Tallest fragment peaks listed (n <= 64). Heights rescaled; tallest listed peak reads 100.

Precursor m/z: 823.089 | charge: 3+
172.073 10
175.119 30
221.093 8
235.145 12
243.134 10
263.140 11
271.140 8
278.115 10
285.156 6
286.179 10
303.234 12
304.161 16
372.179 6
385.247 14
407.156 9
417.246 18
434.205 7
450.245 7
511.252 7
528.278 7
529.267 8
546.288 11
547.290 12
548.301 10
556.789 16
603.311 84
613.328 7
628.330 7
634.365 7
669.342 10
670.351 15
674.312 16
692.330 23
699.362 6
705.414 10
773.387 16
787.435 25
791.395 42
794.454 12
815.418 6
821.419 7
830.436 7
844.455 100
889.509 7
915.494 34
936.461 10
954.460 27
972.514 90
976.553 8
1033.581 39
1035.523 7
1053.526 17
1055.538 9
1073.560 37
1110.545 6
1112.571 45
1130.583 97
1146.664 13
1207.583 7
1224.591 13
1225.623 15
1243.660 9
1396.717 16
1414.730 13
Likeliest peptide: YGGETK(+56.03)VYVGNLGTGAGK(+56.03)GELER
Estimated confidence: fairly confident, 85%
Competing matches: something else [doubtful, 15%]
PTMs: propionylation on K6 and propionylation on K18; Formula: C108H171N29O37; Share of listed intensity explained: 82%; Bonds covered: 20 of 22; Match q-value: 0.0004; From protein: Serine/arginine-rich splicing factor 7 (SRSF7, Q16629); Location: 7-29; Protein's organism: Homo sapiens; Precursor neutral mass: 2466.245 Da
Peak annotations:
172.073 10 int. GN
175.119 30 y1
221.093 8 b2
235.145 12 int. VY-CO
243.134 10 int. EL
263.140 11 int. VY
271.140 8 int. VGN
278.115 10 b3
285.156 6 int. GNL
286.179 10 int. TK(+56.03)
303.234 12 ?
304.161 16 y2
372.179 6 int. ELE
385.247 14 int. TK(+56.03)V
407.156 9 b4
417.246 18 y3
434.205 7 int. YVGN
450.245 7 ?
511.252 7 ?
528.278 7 y4-H2O
529.267 8 y4-NH3
546.288 11 y4
547.290 12 ?
548.301 10 ?
556.789 16 y11-H2O++
603.311 84 y5
613.328 7 y12-H2O++
628.330 7 ?
634.365 7 ?
669.342 10 b12++
670.351 15 y13-H2O++
674.312 16 b6-H2O
692.330 23 b6
699.362 6 y14-NH3++
705.414 10 ?
773.387 16 b7-H2O
787.435 25 y6
791.395 42 b7
794.454 12 ?
815.418 6 ?
821.419 7 ?
830.436 7 ?
844.455 100 y7
889.509 7 ?
915.494 34 y8
936.461 10 ?
954.460 27 b8
972.514 90 y9
976.553 8 ?
1033.581 39 ?
1035.523 7 b9-H2O
1053.526 17 b9
1055.538 9 ?
1073.560 37 y10
1110.545 6 b10
1112.571 45 y11-H2O
1130.583 97 y11
1146.664 13 ?
1207.583 7 ?
1224.591 13 b11
1225.623 15 ?
1243.660 9 y12
1396.717 16 y14-H2O
1414.730 13 y14

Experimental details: The analysed material came from Homo sapiens. Sample conditions: strain: U2OS; material: cells (histone gel bands from total extract). Proteins were proteolysed with trypsin. Tandem mass spectra were obtained on Q Exactive HF by means of HCD fragmentation.